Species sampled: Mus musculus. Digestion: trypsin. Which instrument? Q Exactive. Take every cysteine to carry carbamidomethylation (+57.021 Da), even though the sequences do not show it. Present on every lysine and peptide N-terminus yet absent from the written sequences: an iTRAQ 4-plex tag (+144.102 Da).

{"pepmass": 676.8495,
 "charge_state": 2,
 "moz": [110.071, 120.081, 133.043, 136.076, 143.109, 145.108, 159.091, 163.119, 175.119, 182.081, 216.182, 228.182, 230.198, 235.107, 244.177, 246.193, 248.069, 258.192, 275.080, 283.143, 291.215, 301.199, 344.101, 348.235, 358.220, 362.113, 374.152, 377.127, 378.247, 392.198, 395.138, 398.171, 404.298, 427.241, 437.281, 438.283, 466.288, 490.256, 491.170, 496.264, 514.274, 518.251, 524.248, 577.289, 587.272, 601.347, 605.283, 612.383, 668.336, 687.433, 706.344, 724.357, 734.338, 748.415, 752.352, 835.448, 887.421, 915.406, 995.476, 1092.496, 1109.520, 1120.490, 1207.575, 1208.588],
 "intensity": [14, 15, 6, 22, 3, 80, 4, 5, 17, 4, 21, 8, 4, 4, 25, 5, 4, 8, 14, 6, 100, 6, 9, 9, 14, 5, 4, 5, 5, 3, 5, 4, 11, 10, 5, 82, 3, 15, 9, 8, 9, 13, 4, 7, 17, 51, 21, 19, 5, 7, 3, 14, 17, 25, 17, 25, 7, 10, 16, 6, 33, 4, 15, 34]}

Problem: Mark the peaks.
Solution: y1 at 291.215, y2 at 438.283, y3 at 601.347, y4 at 748.415, y5 at 835.448, y6 at 995.476, y7 at 1109.520, b1 at 244.177, b2 at 358.220, b3 at 518.251, b4 at 605.283, b5 at 752.352, b6 at 915.406, y7-NH3 at 1092.496, b4-H2O at 587.272, b5-H2O at 734.338, a1 at 216.182, a3 at 490.256, a4 at 577.289, a5 at 724.357, a6 at 887.421, precursor-NH3++ at 668.336, int. SF at 235.107, int. CS at 248.069, int. NC at 275.080, int. NCS-H2O at 344.101, int. NCS at 362.113, int. CSF-H2O at 377.127, int. CSF at 395.138, int. SFY at 398.171, immonium F at 120.081, immonium C(cam) at 133.043, immonium Y at 136.076, tag ion at 145.108

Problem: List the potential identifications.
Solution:
1) VNCSFYFK [99%]